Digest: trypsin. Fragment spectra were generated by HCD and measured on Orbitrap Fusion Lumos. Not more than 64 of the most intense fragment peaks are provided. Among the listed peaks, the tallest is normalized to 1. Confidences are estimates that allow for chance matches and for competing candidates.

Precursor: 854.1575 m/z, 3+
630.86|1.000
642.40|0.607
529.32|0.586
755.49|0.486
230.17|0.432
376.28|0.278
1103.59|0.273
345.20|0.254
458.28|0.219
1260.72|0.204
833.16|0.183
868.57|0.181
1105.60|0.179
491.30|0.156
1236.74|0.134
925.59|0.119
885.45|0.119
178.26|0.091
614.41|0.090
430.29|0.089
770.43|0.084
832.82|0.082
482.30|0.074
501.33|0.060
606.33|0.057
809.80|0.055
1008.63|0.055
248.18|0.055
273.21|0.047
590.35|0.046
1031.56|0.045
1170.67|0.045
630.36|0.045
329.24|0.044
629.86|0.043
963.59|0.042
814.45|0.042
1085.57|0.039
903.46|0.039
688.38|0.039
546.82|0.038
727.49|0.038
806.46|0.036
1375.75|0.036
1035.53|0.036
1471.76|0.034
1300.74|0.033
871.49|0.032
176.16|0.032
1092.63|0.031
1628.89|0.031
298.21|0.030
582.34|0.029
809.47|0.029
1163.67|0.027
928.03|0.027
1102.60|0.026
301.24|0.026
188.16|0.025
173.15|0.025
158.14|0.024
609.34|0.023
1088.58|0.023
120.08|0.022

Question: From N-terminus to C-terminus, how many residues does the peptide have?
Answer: Length: 17 residues.

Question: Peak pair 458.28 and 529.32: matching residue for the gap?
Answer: Observed 71.04, residue mass 71.04, matched to alanine (A).

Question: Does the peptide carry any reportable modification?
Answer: Yes, list a TMT 6/10/11-plex tag on the N-terminus, oxidation on M8, a TMT 6/10/11-plex tag on K14 and a TMT 6/10/11-plex tag on K17.

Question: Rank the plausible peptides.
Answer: [TMT6plex]-DLAILLGM[Oxidation]LDPAEK[TMT6plex]DDK[TMT6plex]
Estimated confidence: very strong, 99%
Alternatives: nothing close

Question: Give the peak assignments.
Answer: 630.86 (y7²⁺); 642.40 (b4); 529.32 (b3); 755.49 (b5); 230.17 (intact tag); 376.28 (y1); 345.20 (b1); 458.28 (b2); 1260.72 (y7); 833.16 (prec-CH4SO³⁺ M+1); 868.57 (b6); 491.30 (y2); 1236.74 (b10-CH4SO); 925.59 (b7); 885.45 (int(PAEK[TMT6plex]DD)); 614.41 (a4); 430.29 (a2); 770.43 (int(PAEK[TMT6plex]D)); 832.82 (prec-CH4SO³⁺); 482.30 (y4²⁺); 501.33 (a3); 606.33 (y3); 1008.63 (b8-CH4SO); 963.59 (y4); 688.38 (y8²⁺); 546.82 (y5²⁺); 727.49 (a5); 1375.75 (y8); 1300.74 (b10); 1092.63 (y5); 1628.89 (y11-CH4SO); 298.21 (int(LAI)); 582.34 (y6²⁺); 1163.67 (y6)

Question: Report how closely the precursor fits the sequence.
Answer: The m/z should be 854.1552 in theory, so the error is +2.7 ppm.

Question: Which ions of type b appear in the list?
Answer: b1, b2, b3, b4, b5, b6, b7 and b10.

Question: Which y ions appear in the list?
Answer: y1, y2, y3, y4, y5, y6, y7 and y8.

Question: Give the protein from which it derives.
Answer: Peroxiredoxin-6 (H671_5g14835, A0A061HYZ1), residues 116 to 132 (not unique: other genes encoding it, 1).